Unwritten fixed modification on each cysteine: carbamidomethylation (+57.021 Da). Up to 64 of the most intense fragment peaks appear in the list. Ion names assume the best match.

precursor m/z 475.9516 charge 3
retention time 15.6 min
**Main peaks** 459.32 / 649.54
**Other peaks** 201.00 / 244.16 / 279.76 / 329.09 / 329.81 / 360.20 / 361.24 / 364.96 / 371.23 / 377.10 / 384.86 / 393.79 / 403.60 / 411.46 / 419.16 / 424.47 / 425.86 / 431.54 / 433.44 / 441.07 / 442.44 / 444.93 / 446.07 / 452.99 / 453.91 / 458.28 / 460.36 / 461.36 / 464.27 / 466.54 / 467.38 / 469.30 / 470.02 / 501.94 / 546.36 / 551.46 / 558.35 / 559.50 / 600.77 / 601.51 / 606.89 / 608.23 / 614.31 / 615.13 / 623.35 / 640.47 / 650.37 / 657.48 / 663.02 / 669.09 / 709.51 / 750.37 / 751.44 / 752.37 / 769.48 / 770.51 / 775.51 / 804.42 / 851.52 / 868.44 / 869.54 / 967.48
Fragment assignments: {"360.20": "y3 +GKR", "459.32": "y4 +V", "558.35": "y5 +V", "657.48": "y6 +V", "393.79": "y7 2+ +E", "501.94": "y9 2+ +TD", "551.46": "y10 2+ +V", "600.77": "y11 2+ +V", "649.54": "y12 2+ +P", "433.44": "y12 3+", "868.44": "b8", "967.48": "b9 +V", "442.44": "y8-H2O 2+", "361.24": "y3 isotope", "460.36": "y4 isotope", "559.50": "y5 isotope", "869.54": "b8 isotope"}
Proposed peptide: KPVVTDEVVVGKR, very strong
Chemical formula: C63H112N18O19; Cleavages seen: 9 of 12; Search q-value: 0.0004; Precursor neutral mass: 1424.833 Da

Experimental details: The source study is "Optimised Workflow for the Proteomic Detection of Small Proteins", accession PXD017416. Source species: Bacillus subtilis subsp. subtilis str. 168. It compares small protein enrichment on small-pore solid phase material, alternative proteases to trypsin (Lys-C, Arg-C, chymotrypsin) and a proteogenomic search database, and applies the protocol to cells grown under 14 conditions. The sample: strain: 168 trp+; material: cells (intracellular proteins); extract: Lys-C digest; method: LTQ Orbitrap Elite, CID. Protease for the digest: trypsin. Peptides were fragmented with CID. Expect fragment mass errors of up to 0.5 m/z.